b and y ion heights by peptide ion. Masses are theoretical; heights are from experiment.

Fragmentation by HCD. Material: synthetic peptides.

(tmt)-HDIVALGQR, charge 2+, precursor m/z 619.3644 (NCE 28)
175.119 35 y1
360.199 7 y3
367.229 39 b1
383.226 16 b5^2
439.768 6 b6^2
473.283 5 y4
482.256 100 b2
544.320 13 y5
595.340 28 b3
643.389 25 y6
694.409 27 b4
756.473 86 y7
765.446 34 b5
871.500 63 y8
878.530 21 b6
935.551 10 b7
1063.610 18 b8

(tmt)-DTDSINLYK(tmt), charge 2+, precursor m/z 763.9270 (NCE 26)
345.197 20 b1
376.276 36 y1
446.245 7 b2
539.339 29 y2
561.272 100 b3
648.304 9 b4
652.423 12 y3
761.388 22 b5
766.466 30 y4
875.431 17 b6
879.550 6 y5
966.582 71 y6
988.515 18 b7
1081.609 7 y7
1151.578 18 b8
1182.657 14 y8

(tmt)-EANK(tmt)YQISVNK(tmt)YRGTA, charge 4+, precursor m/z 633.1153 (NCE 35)
451.279 50 b4^2
532.811 50 b5^2
596.840 100 b6^2
655.057 50 b11^3

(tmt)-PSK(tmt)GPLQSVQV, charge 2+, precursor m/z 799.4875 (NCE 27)
246.145 6 y2
414.255 2 b2
432.245 3 y4
519.839 6 b6^2
560.304 3 y5
583.869 28 b7^2
627.385 28 b8^2
676.919 94 b9^2
740.948 100 b10^2
827.462 3 y8
1038.671 4 b6
1166.730 3 b7
1352.830 8 b9

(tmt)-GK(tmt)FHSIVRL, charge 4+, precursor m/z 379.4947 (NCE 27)
250.681 1 y4^2
288.203 2 y2
294.197 1 y5^2
310.197 17 b4^3
322.728 14 b2^2
339.208 16 b5^3
362.727 3 y6^2
387.271 40 y3
396.263 100 b3^2
409.925 1 b7^3
410.262 1 y8^3
464.792 27 b4^2
500.355 15 y4
508.308 6 b5^2
587.388 22 y5

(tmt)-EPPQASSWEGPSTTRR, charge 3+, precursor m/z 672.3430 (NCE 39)
166.114 2 y2^2
175.119 47 y1
216.638 2 y3^2
267.161 2 y4^2
331.220 43 y2
359.213 100 b1
387.714 89 y7^2
432.268 1 y3
452.236 6 y8^2
456.266 39 b2
533.315 1 y4
545.275 6 y9^2
588.791 4 y10^2
620.347 2 y5
632.307 4 y11^2
667.826 5 y12^2
681.377 17 b4
717.400 4 y6
731.855 2 y13^2
752.414 9 b5
774.422 11 y7
780.382 11 y14^2
828.908 46 y15^2
839.446 7 b6
903.464 3 y8
920.955 5 b15^2
926.478 12 b7
1089.544 1 y9
1112.557 2 b8
1241.600 2 b9

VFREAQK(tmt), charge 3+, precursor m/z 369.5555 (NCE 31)
376.276 32 y1
403.245 2 b3
430.761 25 y5^2
504.295 100 y6^2
532.288 3 b4
575.371 5 y3
603.325 4 b5
704.414 6 y4

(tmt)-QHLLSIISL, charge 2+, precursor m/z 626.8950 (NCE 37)
132.102 6 y1
219.134 22 y2
332.218 2 y3
358.229 8 b1
361.232 51 b4^2
404.748 100 b5^2
461.290 6 b6^2
495.288 49 b2
608.372 25 b3
721.456 14 b4
808.488 20 b5
921.572 6 b6

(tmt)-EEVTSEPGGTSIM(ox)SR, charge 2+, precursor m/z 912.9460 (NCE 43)
175.119 31 y1
262.151 17 y2
359.213 55 b1
488.255 100 b2
587.324 42 b3
688.371 30 b4
775.404 26 b5
1058.520 2 b8
1115.542 3 b9
1216.589 2 b10
1303.621 2 b11

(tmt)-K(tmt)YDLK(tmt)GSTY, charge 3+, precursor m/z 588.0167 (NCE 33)
182.081 8 y1
283.129 4 y2
294.218 13 b1^2
375.749 6 b2^2
433.263 100 b3^2
489.805 4 b4^2
587.428 6 b1
668.434 3 b5^2
696.945 1 b6^2
740.461 3 b7^2
784.440 5 y5
790.984 1 b8^2
865.518 4 b3
897.524 20 y6
1012.551 2 y7
1175.615 3 y8

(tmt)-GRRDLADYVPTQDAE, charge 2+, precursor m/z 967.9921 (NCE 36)
148.060 4 y1
219.098 2 y2
287.192 1 b1
443.293 8 b2
462.183 6 y4
507.288 100 b7^2
563.231 2 y5
588.820 24 b8^2
599.394 7 b3
638.354 20 b9^2
660.284 64 y6
686.880 4 b10^2
714.421 8 b4
737.404 5 b11^2
759.352 6 y7
801.433 13 b12^2
858.947 93 b13^2
894.466 5 b14^2
898.542 5 b6
922.415 3 y8
1013.569 25 b7
1176.632 4 b8
1275.701 6 b9

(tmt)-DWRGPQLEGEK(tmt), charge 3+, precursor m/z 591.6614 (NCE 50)
344.192 14 b3^2
345.197 100 b1
346.195 9 y4^2
372.703 2 b4^2
376.276 38 y1
421.230 3 b5^2
485.259 5 b6^2
505.318 5 y2
531.276 19 b2
562.340 23 y3
606.322 2 b8^2
691.382 10 y4
714.893 3 y10^2
804.466 5 y5
841.452 6 b5

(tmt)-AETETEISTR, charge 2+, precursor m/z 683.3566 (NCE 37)
175.119 56 y1
276.167 9 y2
301.207 29 b1
363.199 11 y3
430.250 35 b2
476.283 51 y4
531.298 14 b3
605.325 6 y5
660.340 40 b4
706.373 24 y6
761.388 31 b5
835.416 8 y7
890.430 100 b6
936.463 28 y8
1003.515 25 b7
1065.506 21 y9
1090.547 14 b8